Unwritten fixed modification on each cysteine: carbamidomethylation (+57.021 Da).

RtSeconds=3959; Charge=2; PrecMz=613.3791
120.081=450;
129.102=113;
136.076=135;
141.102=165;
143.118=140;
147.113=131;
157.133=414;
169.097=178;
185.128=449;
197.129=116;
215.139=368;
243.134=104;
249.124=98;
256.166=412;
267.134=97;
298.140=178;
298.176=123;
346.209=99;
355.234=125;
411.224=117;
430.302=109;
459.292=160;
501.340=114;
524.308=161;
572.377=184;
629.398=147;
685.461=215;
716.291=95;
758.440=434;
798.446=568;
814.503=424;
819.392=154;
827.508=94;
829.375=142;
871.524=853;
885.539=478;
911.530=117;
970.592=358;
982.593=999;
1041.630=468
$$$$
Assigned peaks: {"147.113": "y(1)", "430.302": "y(4)", "501.340": "y(5)", "629.398": "y(6)", "758.440": "y(7)", "871.524": "y(8)", "970.592": "y(9)", "1041.630": "y(10)", "185.128": "b(2)", "256.166": "b(3)", "355.234": "b(4)", "129.102": "y(1)-H2O", "157.133": "a(2)"}
Top candidate: ALAVLEQAGLIK
Confidence: very high, 99%
Modified residues: none
Elemental formula: C56H100N14O16
Matched intensity: 40%
Bonds covered: 8 of 11
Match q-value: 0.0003
Probably mixed in: ELPAELLIQAK (2+), giving b(2) 243.134, y(3) 346.209, b(4) 411.224, y(4) 459.292, y(5) 572.377, y(6) 685.461, y(7) 814.503, y(8) 885.539, y(9) 982.593

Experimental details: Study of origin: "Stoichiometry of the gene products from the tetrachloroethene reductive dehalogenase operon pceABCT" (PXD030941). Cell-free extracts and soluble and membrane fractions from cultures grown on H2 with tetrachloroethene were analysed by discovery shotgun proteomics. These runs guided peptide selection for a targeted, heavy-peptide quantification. Proteins were subjected to digestion with trypsin. Spectrometer: Orbitrap Exploris 480.